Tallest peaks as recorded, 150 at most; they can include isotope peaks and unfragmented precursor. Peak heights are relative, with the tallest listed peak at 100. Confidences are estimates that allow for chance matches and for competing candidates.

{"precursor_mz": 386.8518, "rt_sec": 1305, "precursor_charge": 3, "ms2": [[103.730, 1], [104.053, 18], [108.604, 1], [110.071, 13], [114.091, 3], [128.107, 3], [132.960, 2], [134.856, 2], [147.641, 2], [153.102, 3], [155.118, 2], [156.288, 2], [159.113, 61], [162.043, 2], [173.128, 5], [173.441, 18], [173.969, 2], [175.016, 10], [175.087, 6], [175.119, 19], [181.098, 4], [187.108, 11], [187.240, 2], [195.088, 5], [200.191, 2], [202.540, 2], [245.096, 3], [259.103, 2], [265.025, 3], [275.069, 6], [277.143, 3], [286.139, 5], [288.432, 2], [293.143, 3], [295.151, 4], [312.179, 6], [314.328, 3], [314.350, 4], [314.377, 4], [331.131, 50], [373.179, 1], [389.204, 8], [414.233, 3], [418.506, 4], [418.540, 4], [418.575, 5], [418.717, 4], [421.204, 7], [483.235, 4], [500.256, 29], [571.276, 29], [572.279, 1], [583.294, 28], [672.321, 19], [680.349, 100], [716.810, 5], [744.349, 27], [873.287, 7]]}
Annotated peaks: 104.05 -> imm M, 110.07 -> imm H, 159.11 -> a_2, 175.12 -> y_1, 187.11 -> b_2, 295.15 -> y_2-NH3, 312.18 -> y_2, 389.20 -> y_7-CH4SO++, 421.20 -> y_7++, 483.24 -> y_4-NH3, 500.26 -> y_4, 583.29 -> y_5-CH4SO, 680.35 -> y_6-CH4SO, 744.35 -> y_6
Interpretation: SVMPPM(ox)STHR
Match confidence: 99%
Alternatives: n/a
Modified residues: oxidation on M6
Monoisotopic mass: 1157.5321 Da
Precursor error: +1.2 ppm
Share of listed intensity explained: 57%
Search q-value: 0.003
Protein: Kelch-like protein 5 (KLHL5, Q96PQ7)
Location: 542-551
Organism: Homo sapiens
Measured neutral mass: 1157.534 Da

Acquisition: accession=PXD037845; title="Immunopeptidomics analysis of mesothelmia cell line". The sample was taken from Homo sapiens. The workflow contained no protease digestion step. Measured on Orbitrap Fusion.